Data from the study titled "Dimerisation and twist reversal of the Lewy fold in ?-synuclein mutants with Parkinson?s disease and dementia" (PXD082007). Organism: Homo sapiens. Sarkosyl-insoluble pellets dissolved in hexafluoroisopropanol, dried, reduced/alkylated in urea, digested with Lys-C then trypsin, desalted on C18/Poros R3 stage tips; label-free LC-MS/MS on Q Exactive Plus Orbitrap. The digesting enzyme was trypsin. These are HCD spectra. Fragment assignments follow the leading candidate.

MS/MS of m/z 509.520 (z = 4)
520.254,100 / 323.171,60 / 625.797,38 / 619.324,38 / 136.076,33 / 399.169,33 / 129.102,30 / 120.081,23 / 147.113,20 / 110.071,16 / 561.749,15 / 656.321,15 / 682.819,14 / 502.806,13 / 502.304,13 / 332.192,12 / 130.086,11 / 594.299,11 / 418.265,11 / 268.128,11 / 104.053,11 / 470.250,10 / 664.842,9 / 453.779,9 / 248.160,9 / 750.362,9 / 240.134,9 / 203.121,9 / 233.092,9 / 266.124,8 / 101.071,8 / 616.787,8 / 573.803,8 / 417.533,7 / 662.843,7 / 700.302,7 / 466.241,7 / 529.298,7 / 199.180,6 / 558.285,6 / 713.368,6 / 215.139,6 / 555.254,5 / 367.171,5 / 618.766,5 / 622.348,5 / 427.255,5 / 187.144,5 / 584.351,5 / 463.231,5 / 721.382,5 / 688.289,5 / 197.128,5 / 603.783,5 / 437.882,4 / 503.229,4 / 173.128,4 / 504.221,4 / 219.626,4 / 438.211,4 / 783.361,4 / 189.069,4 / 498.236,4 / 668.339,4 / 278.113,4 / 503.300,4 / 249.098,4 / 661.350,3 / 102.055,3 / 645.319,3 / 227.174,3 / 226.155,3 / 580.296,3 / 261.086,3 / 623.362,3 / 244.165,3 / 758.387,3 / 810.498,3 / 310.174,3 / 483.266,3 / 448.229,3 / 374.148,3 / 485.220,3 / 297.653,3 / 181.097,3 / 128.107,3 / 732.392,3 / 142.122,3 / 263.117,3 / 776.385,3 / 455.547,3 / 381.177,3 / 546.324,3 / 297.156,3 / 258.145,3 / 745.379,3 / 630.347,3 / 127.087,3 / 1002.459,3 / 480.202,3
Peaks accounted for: 101.071 (immonium Q); 102.055 (immonium E); 110.071 (immonium H); 129.102 (y1-H2O+); 130.086 (y1-NH3+); 147.113 (y1+); 248.160 (y2+); 249.098 (b2-NH3+); 266.124 (b2+); 297.653 (b5++); 367.171 (b3+); 418.265 (y4+); 448.229 (b4-H2O+); 466.241 (b4+); 529.298 (y5-NH3+); 546.324 (y5+); 573.803 (b10++); 594.299 (b5+); 630.347 (b11++); 661.350 (y6+); 664.842 (y12++); 721.382 (y13++); 745.379 (b13++); 776.385 (y7+)
Best candidate: HQTVQLPREGLDDQGLTK, probability 99%
Modifications: none; Matched intensity: 21%; Cleavages seen: 12 of 17; Protein: Polypyrimidine tract-binding protein 2 (PTBP2, Q9UKA9); Residues: 412-429